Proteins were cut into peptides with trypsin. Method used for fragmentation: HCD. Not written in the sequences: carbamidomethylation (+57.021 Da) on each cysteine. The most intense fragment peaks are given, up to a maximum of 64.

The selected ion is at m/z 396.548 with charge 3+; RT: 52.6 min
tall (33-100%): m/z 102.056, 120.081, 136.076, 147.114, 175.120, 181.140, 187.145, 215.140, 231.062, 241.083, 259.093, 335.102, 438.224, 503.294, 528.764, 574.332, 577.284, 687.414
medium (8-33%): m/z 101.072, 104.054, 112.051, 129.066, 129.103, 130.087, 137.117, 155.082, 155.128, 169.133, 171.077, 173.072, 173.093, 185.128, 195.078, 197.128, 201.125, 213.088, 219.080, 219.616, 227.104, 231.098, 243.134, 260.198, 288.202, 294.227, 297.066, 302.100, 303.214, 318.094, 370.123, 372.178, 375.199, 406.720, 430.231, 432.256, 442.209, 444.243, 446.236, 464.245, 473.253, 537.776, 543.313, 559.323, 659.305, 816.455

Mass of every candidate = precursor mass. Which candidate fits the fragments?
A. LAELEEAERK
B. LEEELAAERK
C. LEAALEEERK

(B)

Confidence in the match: high, 99%
Ion assignments:
102.06: imm E
129.10: y1-H2O
130.09: y1-NH3
147.11: y1
215.14: a2
243.13: b2
303.21: y2
372.18: b3
432.26: y3
464.25: y8-H2O++
473.25: y8++
503.29: y4
528.76: y9-H2O++
537.78: y9++
574.33: y5
687.41: y6
816.46: y7